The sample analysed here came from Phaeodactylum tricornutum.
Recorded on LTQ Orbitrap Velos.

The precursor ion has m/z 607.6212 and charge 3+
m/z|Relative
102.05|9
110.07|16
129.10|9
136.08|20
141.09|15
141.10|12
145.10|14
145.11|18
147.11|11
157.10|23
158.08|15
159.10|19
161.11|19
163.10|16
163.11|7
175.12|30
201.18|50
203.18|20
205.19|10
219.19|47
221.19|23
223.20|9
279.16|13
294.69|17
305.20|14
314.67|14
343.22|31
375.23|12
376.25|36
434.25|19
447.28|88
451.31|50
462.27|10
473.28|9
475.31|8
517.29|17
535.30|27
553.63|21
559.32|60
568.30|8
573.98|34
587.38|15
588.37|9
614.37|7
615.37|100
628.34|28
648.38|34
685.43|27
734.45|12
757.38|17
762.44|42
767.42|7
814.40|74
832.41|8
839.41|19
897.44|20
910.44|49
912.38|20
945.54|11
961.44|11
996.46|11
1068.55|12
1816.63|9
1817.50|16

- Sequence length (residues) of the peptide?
  The peptide is 14 residues long.

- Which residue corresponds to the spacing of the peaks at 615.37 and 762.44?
  Gap 147.07: phenylalanine (F), residue mass 147.07.

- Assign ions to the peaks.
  {"y(1) +R": 175.12, "y(3) +SL": 375.23, "y(4) +S": 462.27, "y(5) +P": 559.32, "y(8) +GES[Phospho]": 912.38, "b(1) +[iTRAQ8plex]-A": 376.25, "b(2) +A": 447.28, "b(4) +PA": 615.37, "b(5) +F": 762.44, "y(6)-H3PO4": 628.34, "y(6)-H3PO4^2": 314.67, "y(7)-H3PO4": 757.38, "y(8)-H3PO4": 814.40, "y(9)-H3PO4": 961.44, "a(4)": 587.38, "a(5)": 734.45, "immonium E": 102.05, "a(4) 13C": 588.37}

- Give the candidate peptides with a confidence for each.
  [iTRAQ8plex]-AAPAFM[Oxidation]GES[Phospho]PSSLR
Certainty: confident, 99%
Alternatives: none found

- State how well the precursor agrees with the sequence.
  The calculated m/z is 607.6234, so the error is -3.6 ppm.

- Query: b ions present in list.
  b1, b2, b4 and b5.

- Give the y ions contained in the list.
  y1, y3, y4, y5 and y8.

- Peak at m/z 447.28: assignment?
  The peak at m/z 447.28 comes from b(2), that is, the first 2 residues (AA), charge 1+.